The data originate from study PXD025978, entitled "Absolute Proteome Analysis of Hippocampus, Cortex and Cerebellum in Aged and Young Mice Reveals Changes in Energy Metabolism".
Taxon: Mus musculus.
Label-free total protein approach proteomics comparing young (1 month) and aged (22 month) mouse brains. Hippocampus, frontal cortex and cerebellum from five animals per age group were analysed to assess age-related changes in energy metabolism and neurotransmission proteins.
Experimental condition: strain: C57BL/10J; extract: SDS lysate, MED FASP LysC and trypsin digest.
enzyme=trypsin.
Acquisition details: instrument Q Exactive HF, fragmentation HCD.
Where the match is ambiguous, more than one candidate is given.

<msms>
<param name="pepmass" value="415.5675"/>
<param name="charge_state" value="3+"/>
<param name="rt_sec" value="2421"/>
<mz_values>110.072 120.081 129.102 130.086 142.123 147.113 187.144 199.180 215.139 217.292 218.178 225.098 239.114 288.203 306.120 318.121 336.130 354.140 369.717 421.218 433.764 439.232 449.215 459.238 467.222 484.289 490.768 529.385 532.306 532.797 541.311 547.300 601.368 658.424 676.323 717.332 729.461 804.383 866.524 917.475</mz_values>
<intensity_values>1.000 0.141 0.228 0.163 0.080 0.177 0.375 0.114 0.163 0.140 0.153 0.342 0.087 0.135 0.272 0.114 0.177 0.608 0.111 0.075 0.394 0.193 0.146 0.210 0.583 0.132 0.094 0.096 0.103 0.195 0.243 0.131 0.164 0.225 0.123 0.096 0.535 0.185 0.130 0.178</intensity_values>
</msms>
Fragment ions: y1 at 147.113; y5 at 676.323; y6 at 804.383; y7 at 917.475; y7^2+ at 459.238; b2 at 215.139; y1-H2O at 129.102; y1-NH3 at 130.086; a2 at 187.144
Candidate peptides:
* LTILQEERDK: secure
Modified residues: none | Chemical formula: C53H93N15O19 | Precursor error: +2.8 ppm | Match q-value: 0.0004 | Protein: Golgb1 protein (Golgb1, B2RWW2) | Protein positions: 1530-1539 | Taxon: Mus musculus | Precursor neutral mass: 1243.681 Da | Order taken from the database: L1-T2, E6-D9
Another precursor seems to contribute: HSELINTHAELLRK, charge 4, m/z 415.98; its peaks: b2 at 225.098; b3 at 354.140; b4 at 467.222; y4 at 529.385; y5 at 658.424; y6 at 729.461; y7 at 866.524